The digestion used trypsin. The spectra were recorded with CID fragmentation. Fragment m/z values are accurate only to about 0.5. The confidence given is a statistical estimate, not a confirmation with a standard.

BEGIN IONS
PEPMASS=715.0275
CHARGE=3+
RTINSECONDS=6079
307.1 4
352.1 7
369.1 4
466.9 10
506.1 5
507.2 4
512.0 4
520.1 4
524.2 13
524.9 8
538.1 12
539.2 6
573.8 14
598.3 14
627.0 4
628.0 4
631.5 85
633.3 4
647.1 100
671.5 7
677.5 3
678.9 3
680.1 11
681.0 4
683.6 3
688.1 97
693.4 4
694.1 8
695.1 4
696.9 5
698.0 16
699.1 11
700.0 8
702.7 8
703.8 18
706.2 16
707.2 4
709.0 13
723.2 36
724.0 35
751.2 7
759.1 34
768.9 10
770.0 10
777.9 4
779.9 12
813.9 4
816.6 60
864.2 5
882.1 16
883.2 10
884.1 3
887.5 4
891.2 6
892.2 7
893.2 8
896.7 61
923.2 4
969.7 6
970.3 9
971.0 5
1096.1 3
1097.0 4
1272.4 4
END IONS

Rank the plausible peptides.
GFFC(cam)DAALDVDGETLRK(tmt)
Match probability: 99%

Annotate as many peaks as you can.
466.9 y6^2; 524.2 y7^2; 573.8 y8^2; 631.5 y9^2; 688.1 y10^2; 723.2 y11^2; 759.1 y12^2; 816.6 y13^2; 896.7 y14^2; 970.3 y15^2; 647.1 y15^3; 352.1 b3; 512.0 b4; 627.0 b5; 698.0 b6; 768.9 b7; 882.1 b8; 1096.1 b10; 680.1 b6-H2O; 751.2 b7-H2O; 864.2 b8-H2O; 709.0 precursor-H2O^3; 681.0 b6-H2O 13C; 883.2 b8 13C

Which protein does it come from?
Intercellular adhesion molecule 5 (Icam5, Q60625), residues 380 to 396.

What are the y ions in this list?
y6, y7, y8, y9, y10, y11, y12, y13, y14 and y15.

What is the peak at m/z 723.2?
m/z 723.2 represents y11^2, namely the last 11 residues (ALDVDGETLRK), charge 2+.

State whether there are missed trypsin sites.
1 missed: after R16.